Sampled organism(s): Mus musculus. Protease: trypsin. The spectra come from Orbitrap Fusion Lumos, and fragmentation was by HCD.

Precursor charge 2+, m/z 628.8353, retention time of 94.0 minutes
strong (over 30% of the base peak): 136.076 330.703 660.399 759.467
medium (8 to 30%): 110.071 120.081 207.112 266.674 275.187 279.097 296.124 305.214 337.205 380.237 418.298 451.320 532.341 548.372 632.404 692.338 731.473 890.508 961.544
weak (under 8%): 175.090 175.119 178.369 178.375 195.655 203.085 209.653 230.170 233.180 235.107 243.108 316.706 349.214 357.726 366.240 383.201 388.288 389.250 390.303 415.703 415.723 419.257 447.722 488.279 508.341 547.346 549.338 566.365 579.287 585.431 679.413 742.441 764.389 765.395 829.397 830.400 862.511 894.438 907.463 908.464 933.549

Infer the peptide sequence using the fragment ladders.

Precursor: m/z 628.8353; charge: 2+; neutral mass: 1255.656 Da.

b series, read from the N-terminus, beginning at a proton (1.007):
b1 418.298: +417.291 = L/I with the terminal +304.21
b2 532.341: +114.043 = N
b3 660.399: +128.058 = Q
b4 759.467: +99.068 = V
b5 890.508: +131.041 = M
b6 961.544: +71.036 = A
Delta (MH+ - H2O - last b): 277.11 = a gap, perhaps N + Y

Combined: [TMTpro]-LNQVMA[277.11]. These steps give only the mass of each gap. Mass does not tell L from I, so L stands for either.

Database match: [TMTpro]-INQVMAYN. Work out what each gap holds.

277.11 = YN (calculated 277.106)
Its calculated mass is 1255.656 Da, and the precursor gives 1255.656.

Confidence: almost certain
Matched peaks:
imm. Y	136.076
MA-CO internal	175.090
MA internal	203.085
AY-CO internal	207.112
AY internal	235.107
NQ internal	243.108
y2-NH3	279.097
y2	296.124
cleaved tag	305.214
a1	390.303
b1	418.298
b2	532.341
a3	632.404
b3	660.399
a4	731.473
b4-NH3	742.441
b4	759.467
a5	862.511
b5	890.508
a6	933.549
b6	961.544